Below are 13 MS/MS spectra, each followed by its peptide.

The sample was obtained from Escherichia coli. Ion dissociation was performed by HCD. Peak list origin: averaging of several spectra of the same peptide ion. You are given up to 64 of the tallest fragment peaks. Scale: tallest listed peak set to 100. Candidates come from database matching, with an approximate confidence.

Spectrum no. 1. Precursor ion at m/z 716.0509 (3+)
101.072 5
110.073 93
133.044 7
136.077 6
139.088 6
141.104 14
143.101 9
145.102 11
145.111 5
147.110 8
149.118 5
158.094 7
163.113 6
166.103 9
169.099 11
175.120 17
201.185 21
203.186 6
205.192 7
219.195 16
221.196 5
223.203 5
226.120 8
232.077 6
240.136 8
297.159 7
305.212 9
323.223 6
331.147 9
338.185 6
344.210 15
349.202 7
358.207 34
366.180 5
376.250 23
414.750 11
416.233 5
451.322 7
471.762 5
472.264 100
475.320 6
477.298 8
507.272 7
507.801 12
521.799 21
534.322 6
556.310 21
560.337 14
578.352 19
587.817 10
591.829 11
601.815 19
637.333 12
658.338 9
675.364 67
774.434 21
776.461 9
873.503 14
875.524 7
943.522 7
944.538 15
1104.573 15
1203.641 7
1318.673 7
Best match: [iTRAQ8plex]-ATTHLDVC[Carbamidomethyl]AVVPAAGFGR
Chance of being right: 99%
Elemental formula: C87[13C]7H152N27[15N]O27S | Share of listed intensity explained: 71% | Bond coverage: 13 of 17 | Source protein: 2-C-methyl-D-erythritol 4-phosphate cytidylyltransferase (ispD, Q46893) | Position in protein: 2-19 | Residues whose order the peaks leave open: P12-A13, A14-G17
Assignments: [(472.264, "b6(2+)"), (110.073, "immonium H"), (675.364, "y7"), (358.207, "b4(2+)"), (376.250, "b1"), (521.799, "b7(2+)"), (774.434, "y8"), (578.352, "b3"), (601.815, "b8(2+)"), (175.120, "y1"), (1104.573, "y11"), (944.538, "y10"), (873.503, "y9"), (141.104, "int. PA-CO"), (560.337, "b3-H2O"), (637.333, "b9(2+)"), (414.750, "b5(2+)"), (169.099, "int. PA"), (305.212, "cleaved tag"), (658.338, "y7-NH3"), (331.147, "int. VC[Carbamidomethyl]A"), (240.136, "int. PAA"), (477.298, "b2"), (133.044, "immonium C(cam)"), (507.272, "y5"), (349.202, "b4-H2O(2+)"), (1318.673, "y13"), (297.159, "int. PAAG"), (943.522, "b6"), (1203.641, "y12"), (158.094, "y1-NH3"), (338.185, "y7(2+)"), (232.077, "int. C[Carbamidomethyl]A"), (366.180, "int. HLD")]

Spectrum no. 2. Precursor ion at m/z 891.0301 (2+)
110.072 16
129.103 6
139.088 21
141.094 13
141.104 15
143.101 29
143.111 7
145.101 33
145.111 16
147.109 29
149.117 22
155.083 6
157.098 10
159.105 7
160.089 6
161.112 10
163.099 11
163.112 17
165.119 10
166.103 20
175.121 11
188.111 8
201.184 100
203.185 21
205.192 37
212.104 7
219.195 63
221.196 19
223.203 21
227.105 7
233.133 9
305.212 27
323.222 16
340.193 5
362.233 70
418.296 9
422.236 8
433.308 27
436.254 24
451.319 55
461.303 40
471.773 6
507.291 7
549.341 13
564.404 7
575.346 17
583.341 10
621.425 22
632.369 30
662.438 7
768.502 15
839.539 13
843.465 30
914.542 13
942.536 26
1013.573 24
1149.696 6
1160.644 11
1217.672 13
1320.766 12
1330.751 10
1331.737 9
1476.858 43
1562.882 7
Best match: [iTRAQ8plex]-GVGGGPGGVAFGLK[iTRAQ8plex]
Chance of being right: 99%
Elemental formula: C67[13C]14H133N21[15N]2O21 | Share of listed intensity explained: 39% | Bond coverage: 10 of 13 | Source protein: D-serine dehydratase (dsdA, P00926) | Position in protein: 279-292 | Residues whose order the peaks leave open: P6-G8
Assignments: [(362.233, "b1"), (451.319, "y1"), (461.303, "b2"), (843.465, "b8"), (632.369, "b5"), (433.308, "a2"), (305.212, "cleaved tag"), (942.536, "b9"), (1013.573, "b10"), (621.425, "y3"), (575.346, "b4"), (768.502, "y4"), (839.539, "y5"), (914.542, "a9"), (1217.672, "b12"), (1320.766, "y12"), (1160.644, "b11"), (1330.751, "b13"), (1331.737, "b13 isotope"), (564.404, "y2"), (212.104, "int. GGP"), (1149.696, "y9")]

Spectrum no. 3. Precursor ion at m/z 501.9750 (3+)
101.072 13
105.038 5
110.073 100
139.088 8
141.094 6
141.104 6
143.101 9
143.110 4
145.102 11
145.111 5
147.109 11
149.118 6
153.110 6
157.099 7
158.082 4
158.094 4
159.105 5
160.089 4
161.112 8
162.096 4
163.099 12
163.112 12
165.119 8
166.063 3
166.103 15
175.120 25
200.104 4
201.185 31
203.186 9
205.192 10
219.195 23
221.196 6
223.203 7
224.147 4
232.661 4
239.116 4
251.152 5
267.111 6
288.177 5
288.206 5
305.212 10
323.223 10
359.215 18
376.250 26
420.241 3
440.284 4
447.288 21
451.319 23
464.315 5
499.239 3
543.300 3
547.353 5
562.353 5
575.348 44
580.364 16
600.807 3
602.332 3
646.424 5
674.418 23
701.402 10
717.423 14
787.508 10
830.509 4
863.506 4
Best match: [iTRAQ8plex]-AAQVLHEK[iTRAQ8plex]
Chance of being right: 99%
Elemental formula: C53[13C]14H114N18[15N]2O18 | Share of listed intensity explained: 51% | Bond coverage: 7 of 7 | Source protein: Ribokinase (rbsK, P0A9J6) | Position in protein: 208-215 | Residues whose order the peaks leave open: none
Assignments: [(110.073, "immonium H"), (575.348, "b3"), (376.250, "b1"), (674.418, "b4"), (451.319, "y1"), (447.288, "b2"), (359.215, "y3(2+)"), (580.364, "y2"), (717.423, "y3"), (101.072, "immonium Q"), (787.508, "b5"), (305.212, "cleaved tag"), (267.111, "int. HE"), (562.353, "y2-H2O"), (547.353, "a3"), (646.424, "a4"), (251.152, "int. LH"), (830.509, "y4"), (200.104, "int. AQ"), (239.116, "int. HE-CO")]

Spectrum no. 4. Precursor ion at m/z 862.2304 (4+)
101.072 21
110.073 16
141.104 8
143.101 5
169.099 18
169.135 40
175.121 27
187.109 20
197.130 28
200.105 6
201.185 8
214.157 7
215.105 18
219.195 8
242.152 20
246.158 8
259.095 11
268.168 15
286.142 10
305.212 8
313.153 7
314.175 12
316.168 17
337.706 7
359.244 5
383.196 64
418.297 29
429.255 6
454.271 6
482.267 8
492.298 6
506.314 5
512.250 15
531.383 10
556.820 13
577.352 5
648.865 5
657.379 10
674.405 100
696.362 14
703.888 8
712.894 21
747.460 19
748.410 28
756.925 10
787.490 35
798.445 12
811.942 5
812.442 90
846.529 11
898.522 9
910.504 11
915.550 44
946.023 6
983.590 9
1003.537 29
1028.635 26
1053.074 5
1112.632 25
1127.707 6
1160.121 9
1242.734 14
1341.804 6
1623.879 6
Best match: [iTRAQ8plex]-IITDVHEPSQAQPVADVVDVIQLPAFLAR
Chance of being right: 99%
Elemental formula: C149[13C]7H253N40[15N]O46 | Share of listed intensity explained: 93% | Bond coverage: 25 of 28 | Source protein: 2-dehydro-3-deoxyphosphooctonate aldolase (kdsA, P0A715) | Position in protein: 92-120 | Residues whose order the peaks leave open: T3-D4, P8-S9, P13-V14
Assignments: [(674.405, "y6"), (812.442, "b12(2+)"), (383.196, "int. PVAD"), (915.550, "y8"), (169.135, "int. PV-CO"), (787.490, "y7"), (418.297, "b1"), (1003.537, "b16(2+)"), (197.130, "int. PV"), (748.410, "b11(2+)"), (175.121, "y1"), (1028.635, "y9"), (1112.632, "b7"), (101.072, "immonium Q"), (712.894, "b10(2+)"), (242.152, "int. IQ"), (187.109, "int. DV-CO"), (747.460, "b4"), (215.105, "int. DV"), (169.099, "int. PA"), (316.168, "int. PAF"), (110.073, "immonium H"), (268.168, "int. PVA"), (512.250, "int. PSQAQ"), (1242.734, "y11"), (556.820, "b7(2+)"), (314.175, "int. DVV"), (846.529, "b5"), (910.504, "b14(2+)"), (657.379, "y6-NH3"), (286.142, "int. VAD"), (531.383, "b2"), (983.590, "b6"), (1160.121, "b19(2+)"), (898.522, "y8-NH3"), (305.212, "cleaved tag"), (482.267, "int. PVADV"), (141.104, "int. PA-CO"), (246.158, "y2"), (703.888, "b10-H2O(2+)"), (313.153, "int. PSQ"), (337.706, "y6(2+)"), (214.157, "int. IQ-CO"), (429.255, "int. LPAF"), (200.105, "int. QA"), (1127.707, "y10"), (492.298, "b6(2+)"), (1623.879, "b12"), (946.023, "b15(2+)"), (1341.804, "y12"), (1053.074, "b17(2+)"), (648.865, "b9(2+)"), (577.352, "y5"), (359.244, "y3"), (506.314, "y4")]

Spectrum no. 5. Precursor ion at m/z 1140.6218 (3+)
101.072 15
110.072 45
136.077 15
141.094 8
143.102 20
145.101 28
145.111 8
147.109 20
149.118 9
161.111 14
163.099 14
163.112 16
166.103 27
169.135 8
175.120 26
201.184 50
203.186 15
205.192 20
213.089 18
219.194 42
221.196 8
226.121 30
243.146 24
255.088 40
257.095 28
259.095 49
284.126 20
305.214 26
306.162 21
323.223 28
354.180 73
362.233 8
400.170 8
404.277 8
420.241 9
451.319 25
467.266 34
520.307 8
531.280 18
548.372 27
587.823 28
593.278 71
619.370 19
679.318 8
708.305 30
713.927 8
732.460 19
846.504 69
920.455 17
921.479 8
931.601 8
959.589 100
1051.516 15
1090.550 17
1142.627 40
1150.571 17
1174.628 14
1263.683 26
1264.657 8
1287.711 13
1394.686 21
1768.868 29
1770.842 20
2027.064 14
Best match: [iTRAQ8plex]-GGTVLNIPQQLILPDTVHEGIVIN[Deamidated]SAEMR
Chance of being right: 90%
Elemental formula: C143[13C]7H251N40[15N]O47S | Share of listed intensity explained: 42% | Bond coverage: 13 of 28 | Source protein: Probable L,D-transpeptidase YbiS (ybiS, P0AAX8) | Position in protein: 81-109 | Residues whose order the peaks leave open: G2-T3, P8-L13, P14-E19, G20-I21, V22-I23, S25-E27
Assignments: [(959.589, "b7"), (354.180, "int. PQQ"), (593.278, "y5"), (846.504, "b6"), (110.072, "immonium H"), (467.266, "int. IPQQ"), (708.305, "y6"), (1768.868, "y16"), (305.214, "cleaved tag"), (175.120, "y1"), (306.162, "y2"), (619.370, "b4"), (732.460, "b5"), (920.455, "y8"), (1090.550, "y10"), (101.072, "immonium Q"), (931.601, "a7"), (362.233, "b1"), (520.307, "b3"), (679.318, "int. PDTVHE")]

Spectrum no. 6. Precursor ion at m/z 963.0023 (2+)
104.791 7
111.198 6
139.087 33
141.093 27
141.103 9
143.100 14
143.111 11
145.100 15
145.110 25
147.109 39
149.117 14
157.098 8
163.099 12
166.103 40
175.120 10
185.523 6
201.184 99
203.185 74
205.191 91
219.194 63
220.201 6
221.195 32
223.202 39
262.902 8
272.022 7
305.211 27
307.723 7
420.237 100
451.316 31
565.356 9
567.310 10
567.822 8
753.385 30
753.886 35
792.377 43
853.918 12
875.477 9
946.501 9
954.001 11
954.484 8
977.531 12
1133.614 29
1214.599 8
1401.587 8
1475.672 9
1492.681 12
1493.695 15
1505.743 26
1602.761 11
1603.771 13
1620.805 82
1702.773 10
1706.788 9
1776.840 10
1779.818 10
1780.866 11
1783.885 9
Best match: [iTRAQ8plex]-DWADRPGEENK[iTRAQ8plex]
Chance of being right: 99%
Elemental formula: C69[13C]14H129N23[15N]2O27 | Share of listed intensity explained: 27% | Bond coverage: 4 of 10 | Source protein: Multidrug efflux pump subunit AcrB (acrB, P31224) | Position in protein: 633-643 | Residues whose order the peaks leave open: W2-D4, R5-E9
Assignments: [(420.237, "b1"), (792.377, "b4"), (753.886, "y10(2+) isotope"), (451.316, "y1"), (753.385, "y10(2+)"), (1133.614, "y7"), (305.211, "cleaved tag"), (1505.743, "y10"), (954.001, "precursor-H2O(2+)"), (567.310, "y7(2+)"), (565.356, "y2"), (954.484, "precursor-NH3(2+)")]

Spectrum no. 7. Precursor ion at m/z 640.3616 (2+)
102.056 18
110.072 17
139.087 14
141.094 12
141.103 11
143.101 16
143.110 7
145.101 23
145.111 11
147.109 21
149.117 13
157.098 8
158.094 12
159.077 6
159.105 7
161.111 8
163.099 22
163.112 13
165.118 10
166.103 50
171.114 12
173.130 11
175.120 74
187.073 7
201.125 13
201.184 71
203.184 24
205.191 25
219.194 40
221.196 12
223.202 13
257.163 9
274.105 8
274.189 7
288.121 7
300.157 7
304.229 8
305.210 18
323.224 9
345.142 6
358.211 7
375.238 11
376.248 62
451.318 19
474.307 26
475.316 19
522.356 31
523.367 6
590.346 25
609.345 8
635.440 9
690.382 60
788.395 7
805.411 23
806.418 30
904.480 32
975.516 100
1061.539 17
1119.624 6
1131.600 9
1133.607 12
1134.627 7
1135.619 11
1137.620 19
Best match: [iTRAQ8plex]-AVDSEVTVR
Chance of being right: 99%
Elemental formula: C47[13C]7H94N15[15N]O19 | Share of listed intensity explained: 35% | Bond coverage: 7 of 8 | Source protein: Asparagine--tRNA ligase (asnS, P0A8M0) | Position in protein: 15-23 | Residues whose order the peaks leave open: S4-E5
Assignments: [(175.120, "y1"), (376.248, "b1"), (690.382, "y6"), (904.480, "y8"), (806.418, "b5"), (474.307, "y4"), (590.346, "b3"), (805.411, "y7"), (475.316, "b2"), (102.056, "immonium E"), (305.210, "cleaved tag"), (158.094, "y1-NH3"), (375.238, "y3"), (257.163, "y2-NH3"), (274.189, "y2"), (358.211, "y3-NH3")]

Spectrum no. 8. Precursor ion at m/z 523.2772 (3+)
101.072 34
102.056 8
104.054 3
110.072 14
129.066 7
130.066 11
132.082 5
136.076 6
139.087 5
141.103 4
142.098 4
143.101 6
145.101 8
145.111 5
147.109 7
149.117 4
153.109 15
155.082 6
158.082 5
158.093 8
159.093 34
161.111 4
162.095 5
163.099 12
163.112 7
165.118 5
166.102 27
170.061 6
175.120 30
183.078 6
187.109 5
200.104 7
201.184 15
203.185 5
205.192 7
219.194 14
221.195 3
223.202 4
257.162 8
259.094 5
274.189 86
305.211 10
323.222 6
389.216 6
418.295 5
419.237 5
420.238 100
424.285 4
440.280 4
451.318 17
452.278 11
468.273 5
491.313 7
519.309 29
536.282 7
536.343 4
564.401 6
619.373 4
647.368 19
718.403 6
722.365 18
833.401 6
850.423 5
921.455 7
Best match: [iTRAQ8plex]-DVQAQWFDVR
Chance of being right: 99%
Elemental formula: C64[13C]7H106N19[15N]O20 | Share of listed intensity explained: 57% | Bond coverage: 9 of 9 | Source protein: Lysine-sensitive aspartokinase 3 (lysC, P08660) | Position in protein: 134-143 | Residues whose order the peaks leave open: none
Assignments: [(420.238, "b1"), (274.189, "y2"), (159.093, "immonium W"), (101.072, "immonium Q"), (175.120, "y1"), (519.309, "b2"), (647.368, "b3"), (722.365, "y5"), (305.211, "cleaved tag"), (158.093, "y1-NH3"), (257.162, "y2-NH3"), (200.104, "int. QA"), (491.313, "a2"), (921.455, "y7"), (536.282, "y4"), (389.216, "y3"), (833.401, "y6-NH3"), (718.403, "b4"), (850.423, "y6"), (619.373, "a3")]

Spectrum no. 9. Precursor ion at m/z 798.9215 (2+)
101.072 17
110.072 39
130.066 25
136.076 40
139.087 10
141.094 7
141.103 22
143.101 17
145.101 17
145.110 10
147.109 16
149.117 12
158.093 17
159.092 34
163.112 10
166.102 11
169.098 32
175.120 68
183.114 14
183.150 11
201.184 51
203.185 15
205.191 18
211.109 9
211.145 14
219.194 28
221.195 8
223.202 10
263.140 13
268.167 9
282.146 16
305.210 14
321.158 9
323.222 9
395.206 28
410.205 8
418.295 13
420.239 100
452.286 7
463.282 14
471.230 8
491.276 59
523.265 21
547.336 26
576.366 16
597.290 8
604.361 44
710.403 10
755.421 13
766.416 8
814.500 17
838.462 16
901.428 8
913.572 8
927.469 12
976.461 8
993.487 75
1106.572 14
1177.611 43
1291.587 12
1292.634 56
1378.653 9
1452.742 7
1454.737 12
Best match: [iTRAQ8plex]-DALPLMENAYR
Chance of being right: 99%
Elemental formula: C63[13C]7H113N18[15N]O21S | Share of listed intensity explained: 44% | Bond coverage: 6 of 10 | Source protein: Outer membrane protein assembly factor BamD (bamD, P0AC02) | Position in protein: 213-223 | Residues whose order the peaks leave open: P4-L5, M6-E7, N8-Y10
Assignments: [(420.239, "b1"), (993.487, "y8"), (175.120, "y1"), (491.276, "b2"), (604.361, "b3"), (1177.611, "y10"), (136.076, "immonium Y"), (523.265, "y4"), (814.500, "b5"), (158.093, "y1-NH3"), (576.366, "a3"), (305.210, "cleaved tag"), (1106.572, "y9"), (463.282, "a2"), (211.145, "int. LP"), (183.150, "int. LP-CO"), (321.158, "y2-NH3"), (471.230, "int. PLME"), (976.461, "y8-NH3")]

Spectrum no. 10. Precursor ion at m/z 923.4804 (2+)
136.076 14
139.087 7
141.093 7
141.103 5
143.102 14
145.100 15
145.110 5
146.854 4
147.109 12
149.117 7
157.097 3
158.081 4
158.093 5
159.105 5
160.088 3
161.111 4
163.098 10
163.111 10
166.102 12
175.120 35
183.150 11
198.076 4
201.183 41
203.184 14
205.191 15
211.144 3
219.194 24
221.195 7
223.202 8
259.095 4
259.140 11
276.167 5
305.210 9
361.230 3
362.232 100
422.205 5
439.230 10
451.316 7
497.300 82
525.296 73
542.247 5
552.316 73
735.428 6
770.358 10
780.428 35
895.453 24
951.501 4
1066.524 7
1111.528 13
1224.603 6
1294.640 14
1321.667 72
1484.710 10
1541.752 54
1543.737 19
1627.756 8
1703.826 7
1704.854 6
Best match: [iTRAQ8plex]-GYPITDDLDIYTR
Chance of being right: 99%
Elemental formula: C76[13C]7H128N19[15N]O27 | Share of listed intensity explained: 64% | Bond coverage: 10 of 12 | Source protein: Outer membrane protein A (ompA, P0A910) | Position in protein: 105-117 | Residues whose order the peaks leave open: T5-D6, L8-D9
Assignments: [(362.232, "b1"), (497.300, "a2"), (525.296, "b2"), (552.316, "y4"), (1321.667, "y11"), (175.120, "y1"), (780.428, "y6"), (895.453, "y7"), (136.076, "immonium Y"), (1294.640, "b9"), (1111.528, "y9"), (183.150, "int. PI-CO"), (259.140, "y2-NH3"), (439.230, "y3"), (1484.710, "y12"), (305.210, "cleaved tag"), (1066.524, "b7"), (1224.603, "y10"), (735.428, "b4"), (276.167, "y2"), (542.247, "int. PITDD"), (422.205, "y3-NH3"), (158.093, "y1-NH3"), (951.501, "b6"), (211.144, "int. PI")]

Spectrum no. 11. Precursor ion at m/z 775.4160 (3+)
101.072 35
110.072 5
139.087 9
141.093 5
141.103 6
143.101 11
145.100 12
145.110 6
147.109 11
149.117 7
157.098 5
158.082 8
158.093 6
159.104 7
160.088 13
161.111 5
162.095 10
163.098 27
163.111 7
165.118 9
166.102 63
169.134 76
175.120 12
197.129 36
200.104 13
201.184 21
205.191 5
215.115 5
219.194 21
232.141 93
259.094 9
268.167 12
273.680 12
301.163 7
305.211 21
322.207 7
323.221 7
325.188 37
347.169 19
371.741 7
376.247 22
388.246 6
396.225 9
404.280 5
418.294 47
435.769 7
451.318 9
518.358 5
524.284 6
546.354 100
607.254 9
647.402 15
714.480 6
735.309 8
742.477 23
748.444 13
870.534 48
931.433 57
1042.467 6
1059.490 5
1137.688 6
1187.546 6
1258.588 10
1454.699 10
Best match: [iTRAQ8plex]-IQPVQPVAQQPVQMEN[Deamidated]GR
Chance of being right: 99%
Elemental formula: C93[13C]7H166N29[15N]O31S | Share of listed intensity explained: 65% | Bond coverage: 13 of 17 | Source protein: Murein hydrolase activator NlpD (nlpD, P0ADA3) | Position in protein: 86-103 | Residues whose order the peaks leave open: P3-V4, P6-V7, P11-V12, M14-E15
Assignments: [(546.354, "b2"), (232.141, "y2"), (169.134, "int. PV-CO"), (931.433, "y8"), (870.534, "b5"), (418.294, "b1"), (325.188, "int. QPV"), (197.129, "int. PV"), (101.072, "immonium Q"), (742.477, "b4"), (305.211, "cleaved tag"), (347.169, "y3"), (200.104, "int. AQ"), (268.167, "int. PVA"), (175.120, "y1"), (1258.588, "y11"), (1454.699, "y13"), (607.254, "y5"), (396.225, "int. QPVA"), (735.309, "y6"), (1042.467, "y9-NH3"), (1137.688, "b8"), (1187.546, "y10"), (158.093, "y1-NH3"), (714.480, "a4"), (524.284, "int. PVAQQ"), (518.358, "a2"), (1059.490, "y9"), (215.115, "y2-NH3")]

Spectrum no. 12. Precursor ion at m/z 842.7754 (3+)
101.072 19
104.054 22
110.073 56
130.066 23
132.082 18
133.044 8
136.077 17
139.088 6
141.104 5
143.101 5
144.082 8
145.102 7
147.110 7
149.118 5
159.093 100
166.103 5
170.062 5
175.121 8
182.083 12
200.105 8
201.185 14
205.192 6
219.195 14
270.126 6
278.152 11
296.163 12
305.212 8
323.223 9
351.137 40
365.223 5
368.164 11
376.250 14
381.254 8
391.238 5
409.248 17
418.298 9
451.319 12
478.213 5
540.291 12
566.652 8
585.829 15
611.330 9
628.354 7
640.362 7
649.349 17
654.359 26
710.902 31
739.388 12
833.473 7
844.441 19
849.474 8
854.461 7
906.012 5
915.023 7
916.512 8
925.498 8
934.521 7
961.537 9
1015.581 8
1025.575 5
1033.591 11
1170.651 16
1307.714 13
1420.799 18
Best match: [iTRAQ8plex]-ATGDIATVHHLPPTLMAQWY
Chance of being right: 99%
Elemental formula: C109[13C]7H176N29[15N]O31S | Share of listed intensity explained: 62% | Bond coverage: 11 of 19 | Source protein: Outer membrane protein W (ompW, P0A915) | Position in protein: 90-109 | Residues whose order the peaks leave open: T2-D4, I5-A6, P12-L15, M16-Q18
Assignments: [(159.093, "immonium W"), (110.073, "immonium H"), (710.902, "b11(2+)"), (654.359, "b10(2+)"), (104.054, "immonium M"), (101.072, "immonium Q"), (1420.799, "b11"), (409.248, "int. LPPT"), (136.077, "immonium Y"), (649.349, "b4"), (1170.651, "b9"), (585.829, "b9(2+)"), (376.250, "b1"), (1307.714, "b10"), (182.083, "y1"), (540.291, "int. PPTLM"), (296.163, "int. PPT"), (1033.591, "b8"), (278.152, "int. PPT-H2O"), (368.164, "y2"), (611.330, "int. PPTLMA"), (200.105, "int. AQ"), (305.212, "cleaved tag"), (1015.581, "b8-H2O"), (849.474, "b14-H2O(2+)"), (916.512, "b7-H2O"), (934.521, "b7"), (915.023, "b15(2+)"), (833.473, "b6"), (906.012, "b15-H2O(2+)"), (478.213, "y3-H2O")]

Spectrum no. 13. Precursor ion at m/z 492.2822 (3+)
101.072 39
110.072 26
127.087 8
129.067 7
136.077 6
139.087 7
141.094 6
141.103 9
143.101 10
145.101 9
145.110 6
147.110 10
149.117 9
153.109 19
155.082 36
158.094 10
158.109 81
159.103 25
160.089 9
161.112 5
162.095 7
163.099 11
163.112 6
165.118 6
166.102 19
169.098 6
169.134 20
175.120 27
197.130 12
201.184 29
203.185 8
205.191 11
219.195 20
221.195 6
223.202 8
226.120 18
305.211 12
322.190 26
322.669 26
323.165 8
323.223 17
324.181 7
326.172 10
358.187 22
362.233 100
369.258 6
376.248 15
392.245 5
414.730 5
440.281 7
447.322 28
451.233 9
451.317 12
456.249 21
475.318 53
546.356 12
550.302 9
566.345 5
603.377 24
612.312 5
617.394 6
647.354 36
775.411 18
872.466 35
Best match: [iTRAQ8plex]-GLQPGAPVEFR
Chance of being right: 99%
Elemental formula: C60[13C]7H107N18[15N]O18 | Share of listed intensity explained: 42% | Bond coverage: 9 of 10 | Source protein: Intermembrane transport protein PqiB (pqiB, P43671) | Position in protein: 298-308 | Residues whose order the peaks leave open: G5-A6
Assignments: [(362.233, "b1"), (475.318, "b2"), (101.072, "immonium Q"), (647.354, "y5"), (872.466, "y8"), (447.322, "a2"), (175.120, "y1"), (322.190, "y2"), (603.377, "b3"), (226.120, "y3(2+)"), (775.411, "y7"), (305.211, "cleaved tag"), (158.094, "y1-NH3"), (326.172, "int. PVE"), (550.302, "y4"), (451.233, "y3"), (324.181, "y5(2+)")]